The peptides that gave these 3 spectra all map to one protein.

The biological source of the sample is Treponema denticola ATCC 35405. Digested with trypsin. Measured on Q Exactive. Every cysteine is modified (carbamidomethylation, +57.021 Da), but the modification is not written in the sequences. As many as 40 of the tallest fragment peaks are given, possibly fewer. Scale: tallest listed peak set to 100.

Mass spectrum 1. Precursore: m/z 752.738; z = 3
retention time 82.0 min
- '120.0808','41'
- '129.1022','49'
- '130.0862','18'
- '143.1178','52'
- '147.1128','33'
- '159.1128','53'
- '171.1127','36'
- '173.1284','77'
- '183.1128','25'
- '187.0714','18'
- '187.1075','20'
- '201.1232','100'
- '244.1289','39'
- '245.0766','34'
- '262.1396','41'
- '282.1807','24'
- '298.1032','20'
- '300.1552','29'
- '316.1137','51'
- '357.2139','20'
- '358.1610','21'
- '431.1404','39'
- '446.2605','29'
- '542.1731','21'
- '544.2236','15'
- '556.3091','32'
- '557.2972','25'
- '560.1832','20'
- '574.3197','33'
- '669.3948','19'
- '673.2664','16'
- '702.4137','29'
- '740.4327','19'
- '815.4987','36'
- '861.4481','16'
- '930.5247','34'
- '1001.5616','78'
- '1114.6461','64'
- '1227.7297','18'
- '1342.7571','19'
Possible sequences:
- LSVGLEDAEDIIADLKQALDK (99%)
Peak identities:
y1-H2O: 129.10
y1-NH3: 130.09
GL-CO internal: 143.12
y1: 147.11
SV-CO internal: 159.11
GL internal: 171.11
a2: 173.13
b2-H2O: 183.11
DA internal: 187.07
SV internal: 187.11
b2: 201.12
y2-H2O: 244.13
ED internal: 245.08
y2: 262.14
b3-H2O: 282.18
EDA-H2O internal: 298.10
GLE internal: 300.16
EDA internal: 316.11
b4: 357.21
LED internal: 358.16
DAED internal: 431.14
y4: 446.26
y5-H2O: 556.31
y5-NH3: 557.30
y5: 574.32
y6: 702.41
y7: 815.50
y8: 930.52
y9: 1001.56
y10: 1114.65
y11: 1227.73
y12: 1342.76

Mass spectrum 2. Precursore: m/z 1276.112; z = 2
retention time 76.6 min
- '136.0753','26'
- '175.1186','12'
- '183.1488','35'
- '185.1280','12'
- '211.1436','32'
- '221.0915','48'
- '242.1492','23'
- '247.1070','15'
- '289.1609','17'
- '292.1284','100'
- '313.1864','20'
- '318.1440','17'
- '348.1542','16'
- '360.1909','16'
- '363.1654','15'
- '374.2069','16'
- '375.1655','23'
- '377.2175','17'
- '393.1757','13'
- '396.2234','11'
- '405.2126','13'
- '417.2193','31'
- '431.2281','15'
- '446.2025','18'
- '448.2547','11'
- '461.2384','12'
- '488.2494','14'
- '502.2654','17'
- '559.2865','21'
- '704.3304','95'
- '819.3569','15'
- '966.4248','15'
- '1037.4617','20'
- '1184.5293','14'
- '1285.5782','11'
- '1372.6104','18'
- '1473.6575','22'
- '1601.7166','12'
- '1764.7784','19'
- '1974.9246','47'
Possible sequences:
- YGALATPIYQTSTFAFDSAEQGGR (98%)
Peak identities:
immonium Y: 136.08
y1: 175.12
PI-CO internal: 183.15
AL internal: 185.13
PI internal: 211.14
b2: 221.09
GAL internal: 242.15
y3: 289.16
b3: 292.13
GALA internal: 313.19
PIY internal: 374.21
YQT-H2O internal: 375.17
a4: 377.22
YQT internal: 393.18
b4: 405.21
y4: 417.22
PIYQ internal: 502.27
b6-H2O: 559.29
y7: 704.33
y8: 819.36
y9: 966.42
y10: 1037.46
y11: 1184.53
y12: 1285.58
y13: 1372.61
y14: 1473.66
y15: 1601.72
y16: 1764.78
y18: 1974.92

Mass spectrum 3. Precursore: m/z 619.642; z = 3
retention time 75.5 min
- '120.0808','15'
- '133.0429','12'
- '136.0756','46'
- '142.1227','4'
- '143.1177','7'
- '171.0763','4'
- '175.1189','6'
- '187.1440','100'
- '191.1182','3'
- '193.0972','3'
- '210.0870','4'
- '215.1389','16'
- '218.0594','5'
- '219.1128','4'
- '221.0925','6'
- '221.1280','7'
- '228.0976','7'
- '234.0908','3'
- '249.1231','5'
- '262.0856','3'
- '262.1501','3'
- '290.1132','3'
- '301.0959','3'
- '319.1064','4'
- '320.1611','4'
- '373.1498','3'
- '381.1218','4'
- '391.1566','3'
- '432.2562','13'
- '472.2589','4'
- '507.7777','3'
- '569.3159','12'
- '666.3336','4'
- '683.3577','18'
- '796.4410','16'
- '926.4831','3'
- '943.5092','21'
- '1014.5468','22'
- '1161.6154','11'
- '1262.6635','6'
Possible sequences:
- TLYGCTFAFLNHGLSR (99%)
Peak identities:
immonium F: 120.08
immonium C(cam): 133.04
immonium Y: 136.08
y1: 175.12
a2: 187.14
FA-CO internal: 191.12
YG-CO internal: 193.10
b2: 215.14
GC internal: 218.06
FA internal: 219.11
YG internal: 221.09
TF-CO internal: 221.13
CT-CO internal: 234.09
TF internal: 249.12
CT internal: 262.09
y2: 262.15
GCT-H2O internal: 301.10
GCT internal: 319.11
TFA internal: 320.16
YGC internal: 381.12
y4: 432.26
y8++: 472.26
y9++: 507.78
y5: 569.32
y6-NH3: 666.33
y6: 683.36
y7: 796.44
y8-NH3: 926.48
y8: 943.51
y9: 1014.55
y10: 1161.62
y11: 1262.66

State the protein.
L-methionine gamma-lyase (megL, Q73KL7).

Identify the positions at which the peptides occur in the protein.
YGALATPIYQTSTFAFDSAEQGGR (25-48), TLYGCTFAFLNHGLSR (112-127), LSVGLEDAEDIIADLKQALDK (378-398).

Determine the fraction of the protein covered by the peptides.
61 of the 401 residues, or 15%.